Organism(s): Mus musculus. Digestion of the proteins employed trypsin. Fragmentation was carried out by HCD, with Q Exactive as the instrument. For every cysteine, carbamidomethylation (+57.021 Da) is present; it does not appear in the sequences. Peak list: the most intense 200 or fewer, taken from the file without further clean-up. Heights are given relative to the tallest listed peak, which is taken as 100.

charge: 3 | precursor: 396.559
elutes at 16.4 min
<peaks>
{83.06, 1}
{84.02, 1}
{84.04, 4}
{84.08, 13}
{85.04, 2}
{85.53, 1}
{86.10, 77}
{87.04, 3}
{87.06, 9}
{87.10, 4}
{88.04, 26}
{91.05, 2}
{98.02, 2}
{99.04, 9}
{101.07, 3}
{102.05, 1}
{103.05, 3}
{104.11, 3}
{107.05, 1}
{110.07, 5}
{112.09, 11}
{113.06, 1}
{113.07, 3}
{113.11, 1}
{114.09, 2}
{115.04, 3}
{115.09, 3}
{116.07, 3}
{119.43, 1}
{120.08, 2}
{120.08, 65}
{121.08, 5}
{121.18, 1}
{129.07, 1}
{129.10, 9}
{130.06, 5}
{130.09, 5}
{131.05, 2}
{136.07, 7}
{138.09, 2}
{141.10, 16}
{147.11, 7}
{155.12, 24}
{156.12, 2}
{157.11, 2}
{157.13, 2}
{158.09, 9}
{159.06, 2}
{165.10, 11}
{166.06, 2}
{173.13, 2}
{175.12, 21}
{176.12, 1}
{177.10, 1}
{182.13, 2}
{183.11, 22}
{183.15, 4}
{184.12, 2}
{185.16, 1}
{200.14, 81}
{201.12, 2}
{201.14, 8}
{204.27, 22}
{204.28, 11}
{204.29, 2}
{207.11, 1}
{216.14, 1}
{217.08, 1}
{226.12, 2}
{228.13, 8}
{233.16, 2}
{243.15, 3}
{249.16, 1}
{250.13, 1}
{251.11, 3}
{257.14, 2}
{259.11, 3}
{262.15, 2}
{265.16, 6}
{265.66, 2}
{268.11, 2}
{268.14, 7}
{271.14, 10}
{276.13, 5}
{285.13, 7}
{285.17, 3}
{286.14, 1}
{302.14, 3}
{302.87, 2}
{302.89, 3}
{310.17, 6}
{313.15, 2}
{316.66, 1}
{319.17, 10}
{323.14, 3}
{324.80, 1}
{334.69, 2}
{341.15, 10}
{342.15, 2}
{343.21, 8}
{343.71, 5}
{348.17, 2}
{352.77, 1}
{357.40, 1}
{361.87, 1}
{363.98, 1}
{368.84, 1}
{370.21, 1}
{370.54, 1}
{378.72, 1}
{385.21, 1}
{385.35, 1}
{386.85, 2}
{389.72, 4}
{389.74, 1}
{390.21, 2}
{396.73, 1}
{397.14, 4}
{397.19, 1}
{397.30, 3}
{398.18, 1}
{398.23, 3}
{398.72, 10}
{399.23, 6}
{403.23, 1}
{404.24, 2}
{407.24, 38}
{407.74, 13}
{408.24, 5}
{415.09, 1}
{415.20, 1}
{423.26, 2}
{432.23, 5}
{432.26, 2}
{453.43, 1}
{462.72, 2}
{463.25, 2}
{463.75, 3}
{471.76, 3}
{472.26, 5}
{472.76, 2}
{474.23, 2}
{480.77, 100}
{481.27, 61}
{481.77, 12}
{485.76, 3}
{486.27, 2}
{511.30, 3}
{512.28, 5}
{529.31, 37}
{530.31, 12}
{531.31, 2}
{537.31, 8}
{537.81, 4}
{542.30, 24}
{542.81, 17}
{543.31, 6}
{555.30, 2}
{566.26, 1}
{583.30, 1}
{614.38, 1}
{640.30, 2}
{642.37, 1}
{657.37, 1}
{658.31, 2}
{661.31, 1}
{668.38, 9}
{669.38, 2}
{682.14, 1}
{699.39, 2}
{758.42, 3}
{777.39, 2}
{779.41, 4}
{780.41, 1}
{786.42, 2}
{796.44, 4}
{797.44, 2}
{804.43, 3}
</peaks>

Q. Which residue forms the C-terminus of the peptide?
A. Arginine (R).

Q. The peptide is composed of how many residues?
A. 10 residues long.

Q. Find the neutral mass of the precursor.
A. Taking the proton mass 1.00728 off the m/z and then multiplying by 3 gives 1186.655 Da.

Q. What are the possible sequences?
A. NIFQRPLGSR, probability 99%

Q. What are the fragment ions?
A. 175.12 (y1) | 262.15 (y2) | 319.17 (y3) | 432.26 (y4) | 529.31 (y5) | 265.16 (y5^2) | 343.21 (y6^2) | 407.24 (y7^2) | 480.77 (y8^2) | 537.31 (y9^2) | 228.13 (b2) | 157.11 (y1-H2O) | 158.09 (y1-NH3) | 302.14 (y3-NH3) | 511.30 (y5-H2O) | 512.28 (y5-NH3) | 668.38 (y6-NH3) | 334.69 (y6-NH3^2) | 796.44 (y7-NH3) | 398.23 (y7-H2O^2) | 398.72 (y7-NH3^2) | 471.76 (y8-H2O^2) | 472.26 (y8-NH3^2) | 87.06 (a1) | 200.14 (a2) | 276.13 (internal FQ) | 285.17 (internal QR) | 84.04 (imm(Q-NH3)) | 86.10 (imm(L/I)) | 101.07 (imm(Q)) | 112.09 (imm(R-NH3)) | 120.08 (imm(F)) | 87.10 (imm(L/I) 13C) | 121.08 (imm(F) 13C) | 176.12 (y1 13C) | 201.14 (a2 13C) | 265.66 (y5^2 13C) | 343.71 (y6^2 13C) | 399.23 (y7-NH3^2 13C) | 407.74 (y7^2 13C) | 408.24 (y7^2 13C2) | 472.76 (y8-NH3^2 13C) | 481.27 (y8^2 13C) | 481.77 (y8^2 13C2) | 530.31 (y5 13C) | 531.31 (y5 13C2) | 537.81 (y9^2 13C) | 669.38 (y6-NH3 13C) | 797.44 (y7-NH3 13C)

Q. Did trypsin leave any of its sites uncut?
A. The peptide contains none.

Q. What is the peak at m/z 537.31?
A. m/z 537.31 is labelled y9^2, which refers to the last 9 residues (IFQRPLGSR), charge 2+.

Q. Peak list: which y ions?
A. y1, y2, y3, y4, y5, y6, y7, y8 and y9.

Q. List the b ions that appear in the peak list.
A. b2.